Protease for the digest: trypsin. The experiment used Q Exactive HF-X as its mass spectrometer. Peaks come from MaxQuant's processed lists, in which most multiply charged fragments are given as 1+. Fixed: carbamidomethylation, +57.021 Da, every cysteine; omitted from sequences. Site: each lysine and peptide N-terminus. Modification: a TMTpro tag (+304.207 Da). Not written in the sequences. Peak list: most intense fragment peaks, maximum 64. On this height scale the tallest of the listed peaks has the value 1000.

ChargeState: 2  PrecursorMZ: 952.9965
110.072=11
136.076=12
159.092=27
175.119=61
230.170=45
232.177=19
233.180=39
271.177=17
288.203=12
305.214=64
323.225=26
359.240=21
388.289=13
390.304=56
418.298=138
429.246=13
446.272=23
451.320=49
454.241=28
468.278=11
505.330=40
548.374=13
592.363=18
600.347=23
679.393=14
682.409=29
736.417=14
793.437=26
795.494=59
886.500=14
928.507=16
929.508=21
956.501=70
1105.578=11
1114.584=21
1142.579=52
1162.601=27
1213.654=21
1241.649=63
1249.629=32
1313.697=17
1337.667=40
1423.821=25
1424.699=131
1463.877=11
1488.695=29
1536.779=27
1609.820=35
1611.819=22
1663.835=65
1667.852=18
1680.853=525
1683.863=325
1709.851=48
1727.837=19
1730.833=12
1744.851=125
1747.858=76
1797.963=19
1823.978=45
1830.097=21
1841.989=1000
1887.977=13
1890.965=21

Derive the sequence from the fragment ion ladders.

Precursor (2+) at m/z 952.9965: neutral mass 1903.978 Da.

Take water plus a proton (19.018) as the start and read the y series from the C-terminus:
y1 175.119: +156.101 = R
y2 288.203: +113.084 = L/I
y3 359.240: +71.037 = A
y4 446.272: +87.032 = S
Subtracting the last y ion from MH+: 1458.71 = a stretch of undetermined residues

The b series is read from the N-terminus and starts from a proton (1.007):
b1 418.298: +417.291 = L/I with the terminal +304.21
b2 505.330: +87.032 = S
b3 592.363: +87.033 = S
b4 679.393: +87.030 = S
b5 736.417: +57.024 = G
b6 793.437: +57.020 = G
b7 956.501: +163.064 = Y
b8 1142.579: +186.078 = W
b9 1241.649: +99.070 = V

Given the precursor mass, the b ion at 1241.649 and the y ion at 446.272 break bonds that are 218.07 apart: a gap (could be A + M(+15.99), or M + S, in either order)

Together the steps give LSSSGGYWV[gap 218.07]SALR, with each open stretch written as its mass. Each L may be isoleucine.

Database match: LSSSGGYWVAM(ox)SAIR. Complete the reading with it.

Gap 218.07 -> AM(ox) (218.073)
Its calculated mass is 1903.979 Da, and the precursor gives 1903.978.

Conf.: 99%
Assigned peaks: 175.119 y1, 288.203 y2, 359.240 y3, 446.272 y4, 418.298 b1, 505.330 b2, 592.363 b3, 679.393 b4, 736.417 b5, 793.437 b6, 956.501 b7, 1142.579 b8, 1241.649 b9, 271.177 y2-NH3, 429.246 y4-NH3, 600.347 y6-CH4SO, 1105.578 y10-CH4SO, 1162.601 y11-CH4SO, 1249.629 y12-CH4SO, 390.304 a1, 928.507 a7, 1114.584 a8, 1213.654 a9, 136.076 imm. Y, 159.092 imm. W, 305.214 tag ion